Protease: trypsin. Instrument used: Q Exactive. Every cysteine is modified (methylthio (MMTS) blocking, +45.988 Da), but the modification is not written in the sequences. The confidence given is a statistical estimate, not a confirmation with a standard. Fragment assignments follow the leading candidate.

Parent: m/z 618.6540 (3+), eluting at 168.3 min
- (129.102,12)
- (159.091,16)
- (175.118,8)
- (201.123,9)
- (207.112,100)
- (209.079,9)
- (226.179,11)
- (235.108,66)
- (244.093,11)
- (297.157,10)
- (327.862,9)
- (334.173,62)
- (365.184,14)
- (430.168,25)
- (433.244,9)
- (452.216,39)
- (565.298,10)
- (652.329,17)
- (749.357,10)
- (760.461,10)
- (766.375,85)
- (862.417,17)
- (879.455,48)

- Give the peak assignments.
  129.10 = y1-H2O; 159.09 = imm(W); 201.12 = int(SI); 207.11 = a2; 235.11 = b2; 244.09 = int(DQ); 334.17 = b3; 365.18 = y3; 430.17 = int(WDQ); 433.24 = b4; 452.22 = y4; 565.30 = y5; 652.33 = y6; 749.36 = y7-NH3; 766.38 = y7; 862.42 = b7; 879.46 = y8

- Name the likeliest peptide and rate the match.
  SFVVWDQIINSISSMK [confident, 99%]

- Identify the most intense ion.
  Ion: a2. m/z: 207.112. Corresponds to the first 2 residues (SF), charge 1+, minus CO.